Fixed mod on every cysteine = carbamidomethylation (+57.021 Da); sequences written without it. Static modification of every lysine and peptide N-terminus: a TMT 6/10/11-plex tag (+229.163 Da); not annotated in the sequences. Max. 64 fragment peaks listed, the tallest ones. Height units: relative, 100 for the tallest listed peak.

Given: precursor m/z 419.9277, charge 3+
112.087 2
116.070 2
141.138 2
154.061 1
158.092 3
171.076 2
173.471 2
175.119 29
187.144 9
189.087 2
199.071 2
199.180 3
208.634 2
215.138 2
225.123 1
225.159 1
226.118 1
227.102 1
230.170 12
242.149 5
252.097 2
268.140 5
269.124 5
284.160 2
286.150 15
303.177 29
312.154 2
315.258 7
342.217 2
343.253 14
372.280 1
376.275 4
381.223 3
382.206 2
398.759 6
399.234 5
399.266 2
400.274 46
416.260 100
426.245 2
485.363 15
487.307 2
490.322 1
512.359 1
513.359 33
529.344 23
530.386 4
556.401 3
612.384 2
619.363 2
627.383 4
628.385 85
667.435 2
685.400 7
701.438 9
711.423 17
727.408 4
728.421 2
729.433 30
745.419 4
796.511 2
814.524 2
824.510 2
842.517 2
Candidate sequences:
#1 IGLDTIIQR: secure, 99%
Elemental formula: C53[13C]4H101N14[15N]O16
Monoisotopic mass: 1256.7655 Da
Error: -3.4 ppm
Protein match: NAD-specific glutamate dehydrogenase (CTHT_0027020, G0S6V6)
Residues: 1049-1057
Residues whose order the peaks leave open: none
What each peak is: 112.087 = immonium R-NH3; 158.092 = y1-NH3; 175.119 = y1; 187.144 = internal TI-CO; 208.634 = y3^2; 215.138 = internal TI; 230.170 = whole tag; 242.149 = internal IQ; 286.150 = y2-NH3; 303.177 = y2; 315.258 = a1; 343.253 = b1; 372.280 = a2; 399.234 = y3-NH3; 400.274 = b2; 416.260 = y3; 485.363 = a3; 513.359 = b3; 529.344 = y4; 612.384 = y5-H2O; 628.385 = b4; 701.438 = a5; 711.423 = b5-H2O; 727.408 = y6-H2O; 729.433 = b5; 745.419 = y6; 814.524 = a6; 824.510 = b6-H2O; 842.517 = b6

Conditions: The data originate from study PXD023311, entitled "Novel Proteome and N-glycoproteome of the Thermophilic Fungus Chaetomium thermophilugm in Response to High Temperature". The sample was taken from Thermochaetoides thermophila. Conditions of this sample: strain: CGMCC 3.17990; material: mycelium; medium: CCM medium; time: 3 days growth; temperature: 30, 50 and 55 °C mixed in one TMT set; fraction: 18. Proteins were cut into peptides with trypsin. The mass spectrometer used was Q Exactive Plus, with HCD as the fragmentation method.